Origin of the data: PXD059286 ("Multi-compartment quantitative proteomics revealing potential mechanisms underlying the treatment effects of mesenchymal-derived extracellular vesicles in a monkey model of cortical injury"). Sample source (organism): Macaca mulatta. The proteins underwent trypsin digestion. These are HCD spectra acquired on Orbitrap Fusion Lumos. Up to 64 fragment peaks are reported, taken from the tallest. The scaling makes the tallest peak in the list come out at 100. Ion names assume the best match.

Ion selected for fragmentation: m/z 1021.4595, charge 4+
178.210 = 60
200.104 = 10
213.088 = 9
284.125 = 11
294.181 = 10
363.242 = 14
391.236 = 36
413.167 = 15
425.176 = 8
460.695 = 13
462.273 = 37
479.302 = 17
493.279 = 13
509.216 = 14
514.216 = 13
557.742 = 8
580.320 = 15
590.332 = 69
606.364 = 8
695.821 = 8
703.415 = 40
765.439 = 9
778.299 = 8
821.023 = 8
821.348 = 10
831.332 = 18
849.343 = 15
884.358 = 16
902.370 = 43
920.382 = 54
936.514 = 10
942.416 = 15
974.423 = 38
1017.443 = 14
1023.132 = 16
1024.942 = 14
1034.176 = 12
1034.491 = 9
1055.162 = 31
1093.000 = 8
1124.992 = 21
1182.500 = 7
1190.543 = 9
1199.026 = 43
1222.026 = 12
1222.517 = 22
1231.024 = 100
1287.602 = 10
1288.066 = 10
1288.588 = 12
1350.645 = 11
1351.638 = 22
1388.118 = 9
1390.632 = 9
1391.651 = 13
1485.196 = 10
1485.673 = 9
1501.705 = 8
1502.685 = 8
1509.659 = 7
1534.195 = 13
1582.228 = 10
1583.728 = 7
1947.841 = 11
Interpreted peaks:
internal-AQ: 200.104
internal-PD: 213.088
internal-PDA: 284.125
internal-PPV: 294.181
internal-PPPV: 391.236
internal-PDAE: 413.167
internal-PPPVA: 462.273
internal-PPVAQ: 493.279
internal-PDAET: 514.216
y5: 580.320
internal-PPPVAQ: 590.332
internal-PPVAQL: 606.364
y12 2+: 695.821
y7: 765.439
b8: 778.299
y22 3+: 821.023
a9: 821.348
b9-H2O: 831.332
b9: 849.343
b10-H2O: 902.370
b10: 920.382
y9: 936.514
y17 2+: 974.423
b11: 1017.443
y18 2+: 1024.942
y29 3+: 1055.162
y20 2+: 1124.992
y21 2+: 1182.500
y22-CH4SO 2+: 1199.026
y22-H2O 2+: 1222.026
y22-NH3 2+: 1222.517
y22 2+: 1231.024
y12: 1390.632
y27 2+: 1485.196
y29 2+: 1582.228
y17: 1947.841
Candidate: C[Carbamidomethyl]SGTEGSVAAPPPVAQLPDAETPSEEDC[Carbamidomethyl]M[Oxidation]FGNGKGYRGK [0.90]
Modified residues: carbamidomethylation on C1, carbamidomethylation on C28 and oxidation on M29
Mass error: -0.1 ppm
Matched intensity: 66%
Backbone bonds with an ion: 14 of 38
Species: Macaca mulatta